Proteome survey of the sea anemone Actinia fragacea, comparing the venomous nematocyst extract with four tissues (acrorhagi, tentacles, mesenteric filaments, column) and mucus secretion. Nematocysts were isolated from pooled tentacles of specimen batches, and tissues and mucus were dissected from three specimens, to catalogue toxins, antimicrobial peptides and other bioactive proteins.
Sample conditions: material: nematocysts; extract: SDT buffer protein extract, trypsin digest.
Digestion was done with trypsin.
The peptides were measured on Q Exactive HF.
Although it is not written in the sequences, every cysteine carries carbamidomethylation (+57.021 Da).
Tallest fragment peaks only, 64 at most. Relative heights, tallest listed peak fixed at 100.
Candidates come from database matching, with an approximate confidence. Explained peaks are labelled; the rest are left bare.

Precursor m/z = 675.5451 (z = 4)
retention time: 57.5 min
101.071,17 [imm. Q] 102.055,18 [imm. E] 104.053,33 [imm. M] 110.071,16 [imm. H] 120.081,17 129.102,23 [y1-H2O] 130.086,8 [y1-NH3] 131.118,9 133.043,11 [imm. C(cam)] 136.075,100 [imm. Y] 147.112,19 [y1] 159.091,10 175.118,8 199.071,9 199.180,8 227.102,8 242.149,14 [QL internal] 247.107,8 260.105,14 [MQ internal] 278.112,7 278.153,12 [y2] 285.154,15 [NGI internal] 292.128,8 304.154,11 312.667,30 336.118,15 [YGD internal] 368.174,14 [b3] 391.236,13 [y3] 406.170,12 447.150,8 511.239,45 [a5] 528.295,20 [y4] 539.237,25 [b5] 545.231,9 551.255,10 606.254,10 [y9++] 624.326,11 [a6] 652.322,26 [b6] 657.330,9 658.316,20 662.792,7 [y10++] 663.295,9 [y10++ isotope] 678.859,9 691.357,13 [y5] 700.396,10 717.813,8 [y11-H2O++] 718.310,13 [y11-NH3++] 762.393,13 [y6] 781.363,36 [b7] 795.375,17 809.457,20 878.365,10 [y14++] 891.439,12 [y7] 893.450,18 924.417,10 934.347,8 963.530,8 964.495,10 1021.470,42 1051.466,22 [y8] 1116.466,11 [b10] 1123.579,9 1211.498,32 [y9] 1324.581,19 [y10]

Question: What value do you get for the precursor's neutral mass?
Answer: Multiplying (m/z − 1.00728) by 4 gives a neutral mass of 2698.151 Da.

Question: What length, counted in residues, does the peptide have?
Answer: Peptide length = 22 residues.

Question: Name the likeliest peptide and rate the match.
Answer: MVHNGIEYGDMQLCCEAYHLMK (secure)